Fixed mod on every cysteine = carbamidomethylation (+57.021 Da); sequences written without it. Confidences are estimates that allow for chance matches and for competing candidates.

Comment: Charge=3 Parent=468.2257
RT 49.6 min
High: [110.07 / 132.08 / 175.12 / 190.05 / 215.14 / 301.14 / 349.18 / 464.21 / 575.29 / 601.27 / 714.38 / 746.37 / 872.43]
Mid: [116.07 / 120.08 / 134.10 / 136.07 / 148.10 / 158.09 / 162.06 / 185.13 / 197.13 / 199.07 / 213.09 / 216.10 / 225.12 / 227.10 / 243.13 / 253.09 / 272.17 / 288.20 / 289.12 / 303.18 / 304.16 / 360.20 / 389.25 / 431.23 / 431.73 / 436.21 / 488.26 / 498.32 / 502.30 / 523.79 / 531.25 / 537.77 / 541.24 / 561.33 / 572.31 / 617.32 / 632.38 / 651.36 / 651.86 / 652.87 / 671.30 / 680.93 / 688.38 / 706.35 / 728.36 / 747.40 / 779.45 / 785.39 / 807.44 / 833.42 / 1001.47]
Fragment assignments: 132.08 -> a(1); 175.12 -> y(1); 215.14 -> int(EL-CO); 601.27 -> y(5); 349.18 -> y(3); 872.43 -> y(8); 464.21 -> y(4); 110.07 -> immonium H; 301.14 -> y(5)++; 1001.47 -> y(9); 158.09 -> y(1)-NH3; 785.39 -> y(7); 243.13 -> int(EL); 185.13 -> int(AL); 531.25 -> b(4); 225.12 -> int(EL-H2O); 253.09 -> int(HD); 671.30 -> b(6)-H2O; 289.12 -> b(2)
Candidate: (me2)-MELESALHDSSR
Confidence in the match: 0.90
Other possibilities: -
Mods: dimethylation on the N-terminus
Formula: C57H95N17O22S
Monoisotopic mass: 1401.6558 Da
Mass error: -0.4 ppm
Explained intensity: 50%
Source protein: Glypican-1 (Gpc1, Q9QZF2)
Species: Mus musculus
Precursor neutral mass: 1401.655 Da
Order not shown by the fragments: M1-E2, A6-L7

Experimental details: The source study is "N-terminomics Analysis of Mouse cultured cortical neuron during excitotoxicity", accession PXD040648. Sample from Mus musculus. Recorded for this sample: strain: C57BL/6; material: primary cortical neurons (embryonic, 7 days in vitro); medium: neurobasal medium with B27; extract: N-terminal peptide enrichment (TAILS); fraction: fraction 1. The digesting enzyme was trypsin. MS2 spectra: HCD, acquired on LTQ Orbitrap.